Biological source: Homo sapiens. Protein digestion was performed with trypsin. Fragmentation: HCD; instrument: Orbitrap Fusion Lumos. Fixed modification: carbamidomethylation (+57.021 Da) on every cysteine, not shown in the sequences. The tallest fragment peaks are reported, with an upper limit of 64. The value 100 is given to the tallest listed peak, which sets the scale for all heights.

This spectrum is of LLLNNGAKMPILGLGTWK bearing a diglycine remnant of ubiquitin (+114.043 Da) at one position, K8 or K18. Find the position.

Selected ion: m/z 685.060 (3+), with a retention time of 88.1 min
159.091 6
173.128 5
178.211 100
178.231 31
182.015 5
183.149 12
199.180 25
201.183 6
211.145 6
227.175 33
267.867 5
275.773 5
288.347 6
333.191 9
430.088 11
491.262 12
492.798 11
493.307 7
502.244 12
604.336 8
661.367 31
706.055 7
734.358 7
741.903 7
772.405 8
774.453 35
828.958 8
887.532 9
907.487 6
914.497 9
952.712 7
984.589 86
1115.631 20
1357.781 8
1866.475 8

K8 bears the modification, and the peptide is LLLNNGAK(+114.04)MPILGLGTWK. Putting the modification on K8 matches y6 at 661.367, y7 at 774.453 and y9 at 984.589; putting it on K18 does not.

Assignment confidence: firm
Labelled peaks:
159.091 imm W
183.149 int PI-CO
199.180 a2
211.145 int PI
227.175 b2
333.191 y2
491.262 y4
492.798 y9^2
502.244 int GAK(+114.04)M
661.367 y6
774.453 y7
887.532 y8
984.589 y9
1115.631 y10
1357.781 y11